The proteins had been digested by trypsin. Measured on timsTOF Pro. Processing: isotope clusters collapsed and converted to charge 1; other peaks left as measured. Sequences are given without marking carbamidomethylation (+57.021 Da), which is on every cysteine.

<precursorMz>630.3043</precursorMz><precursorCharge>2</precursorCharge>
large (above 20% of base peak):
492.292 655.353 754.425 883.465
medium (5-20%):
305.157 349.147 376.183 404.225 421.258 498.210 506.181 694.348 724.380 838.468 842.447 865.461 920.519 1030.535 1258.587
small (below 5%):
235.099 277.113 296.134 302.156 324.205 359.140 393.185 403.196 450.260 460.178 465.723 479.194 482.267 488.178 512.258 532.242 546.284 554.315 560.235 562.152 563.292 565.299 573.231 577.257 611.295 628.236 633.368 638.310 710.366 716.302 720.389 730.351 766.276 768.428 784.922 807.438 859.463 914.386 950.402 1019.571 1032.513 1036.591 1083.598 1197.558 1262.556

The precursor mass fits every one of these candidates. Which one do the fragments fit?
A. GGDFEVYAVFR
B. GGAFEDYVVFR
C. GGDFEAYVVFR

A, sequence GGDFEVYAVFR.

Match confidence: 0.99
Fragment annotation:
y2-NH3: 305.157
b4-H2O: 359.140
internal FEV: 376.183
y3-NH3: 404.225
y3: 421.258
b5-H2O: 488.178
y4: 492.292
b5: 506.181
y5: 655.353
y6: 754.425
y7-H2O: 865.461
y7: 883.465
y8: 1030.535